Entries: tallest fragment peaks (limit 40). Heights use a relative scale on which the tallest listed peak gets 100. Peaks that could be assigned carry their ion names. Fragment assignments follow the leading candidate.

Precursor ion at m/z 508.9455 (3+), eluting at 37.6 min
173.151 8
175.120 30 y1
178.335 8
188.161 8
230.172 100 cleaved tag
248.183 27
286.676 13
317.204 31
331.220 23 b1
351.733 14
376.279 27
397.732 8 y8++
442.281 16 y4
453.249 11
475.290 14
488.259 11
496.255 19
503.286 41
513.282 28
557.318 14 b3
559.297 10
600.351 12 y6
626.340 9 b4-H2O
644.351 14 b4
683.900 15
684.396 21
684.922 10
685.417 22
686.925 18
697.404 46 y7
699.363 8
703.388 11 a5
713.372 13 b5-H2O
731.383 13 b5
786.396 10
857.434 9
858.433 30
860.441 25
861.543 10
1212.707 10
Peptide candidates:
#1 [TMT6plex]-TPESSPPGTPIGR (confidence 99%)
Modifications: a TMT 6/10/11-plex tag on the N-terminus
Formula: C63[13C]4H110N17[15N]O22
Theoretical neutral mass: 1523.8147 Da
Mass error: +0.0 ppm
Matched intensity: 40%
Cleavages seen: 8 of 12
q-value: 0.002
Measured neutral mass: 1523.815 Da

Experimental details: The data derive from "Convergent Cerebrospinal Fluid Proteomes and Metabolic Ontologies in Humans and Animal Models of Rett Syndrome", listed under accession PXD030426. Species listed for the study: Homo sapiens and Rattus norvegicus. enzyme=trypsin. Setup: Orbitrap Fusion Lumos, HCD.